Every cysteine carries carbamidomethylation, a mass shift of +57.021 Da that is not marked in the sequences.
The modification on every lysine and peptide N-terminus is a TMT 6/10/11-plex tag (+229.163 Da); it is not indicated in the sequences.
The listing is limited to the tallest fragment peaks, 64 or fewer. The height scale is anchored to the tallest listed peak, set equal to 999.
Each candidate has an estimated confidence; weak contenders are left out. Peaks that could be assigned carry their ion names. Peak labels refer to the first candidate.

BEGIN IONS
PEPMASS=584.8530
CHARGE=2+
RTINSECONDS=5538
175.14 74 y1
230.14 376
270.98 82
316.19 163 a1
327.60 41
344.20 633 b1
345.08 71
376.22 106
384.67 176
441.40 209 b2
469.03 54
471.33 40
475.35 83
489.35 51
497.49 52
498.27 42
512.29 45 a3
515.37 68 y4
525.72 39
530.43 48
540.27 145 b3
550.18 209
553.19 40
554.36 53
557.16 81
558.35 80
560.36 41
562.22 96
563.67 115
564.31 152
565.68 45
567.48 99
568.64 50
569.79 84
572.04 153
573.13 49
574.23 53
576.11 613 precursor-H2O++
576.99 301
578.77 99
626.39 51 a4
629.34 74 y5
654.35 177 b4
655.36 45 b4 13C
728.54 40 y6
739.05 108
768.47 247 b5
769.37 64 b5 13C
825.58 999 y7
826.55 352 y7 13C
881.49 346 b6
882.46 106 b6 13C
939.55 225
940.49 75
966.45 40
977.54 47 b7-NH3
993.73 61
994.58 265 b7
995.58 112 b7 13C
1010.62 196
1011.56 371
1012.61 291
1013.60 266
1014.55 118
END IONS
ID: NPVNNLIR
Match confidence: very strong
Other contenders: none close
Modifications: only the fixed ones | Formula: C48[13C]4H90N15[15N]O14 | Calculated mass: 1167.6927 Da | Error: -1.1 ppm | Explained intensity: 50% | Bonds covered: 7 of 7 | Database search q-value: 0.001 | Protein: Nectin-3 (NECTIN3, Q9NQS3) | Protein positions: 476-483 | Protein's organism: Homo sapiens | Neutral mass: 1167.691 Da | Stretches of unproven order: none

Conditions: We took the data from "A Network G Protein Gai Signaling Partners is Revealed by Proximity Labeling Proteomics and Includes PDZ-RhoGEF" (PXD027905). Organism: Homo sapiens. Proteins were digested with trypsin. MS/MS on Orbitrap Fusion, fragmentation by CID. Fragment tolerance: 0.5 m/z.